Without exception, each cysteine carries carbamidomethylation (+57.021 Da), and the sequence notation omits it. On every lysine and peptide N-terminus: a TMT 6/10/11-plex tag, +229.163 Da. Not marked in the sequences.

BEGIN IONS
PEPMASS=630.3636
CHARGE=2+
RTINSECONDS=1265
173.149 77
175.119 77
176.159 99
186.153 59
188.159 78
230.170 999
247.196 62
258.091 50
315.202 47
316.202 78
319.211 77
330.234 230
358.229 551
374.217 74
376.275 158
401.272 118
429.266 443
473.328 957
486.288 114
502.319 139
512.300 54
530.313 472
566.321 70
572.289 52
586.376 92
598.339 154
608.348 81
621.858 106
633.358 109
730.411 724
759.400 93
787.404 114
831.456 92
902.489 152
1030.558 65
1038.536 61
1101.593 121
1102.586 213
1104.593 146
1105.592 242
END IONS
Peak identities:
ion	m/z
intact tag	230.170
int(PC)	258.091
a1	330.234
b1	358.229
y1	376.275
a2	401.272
b2	429.266
y2	473.328
a3	502.319
b3-H2O	512.300
b3	530.313
y3	633.358
y4	730.411
y5	831.456
y6	902.489
Leading candidate: QATPCPK 99%
Elemental formula: C49[13C]8H96N12[15N]2O15S
Monoisotopic mass: 1258.7109 Da
Precursor mass error: +1.4 ppm
Matched intensity: 68%
Cleavages seen: 6 of 6
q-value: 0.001

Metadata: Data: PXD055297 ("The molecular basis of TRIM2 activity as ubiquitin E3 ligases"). The study's record names Homo sapiens and Mus musculus. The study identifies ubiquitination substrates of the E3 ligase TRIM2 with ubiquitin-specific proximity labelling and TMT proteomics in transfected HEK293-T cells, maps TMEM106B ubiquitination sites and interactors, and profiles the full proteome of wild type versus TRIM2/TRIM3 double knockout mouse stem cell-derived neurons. Experimental condition: method: TMT isobaric labelling, high pH reversed-phase fractionation, nanoLC-MS/MS DDA; fraction: fraction 10. Digested with trypsin. Ion dissociation was performed by HCD.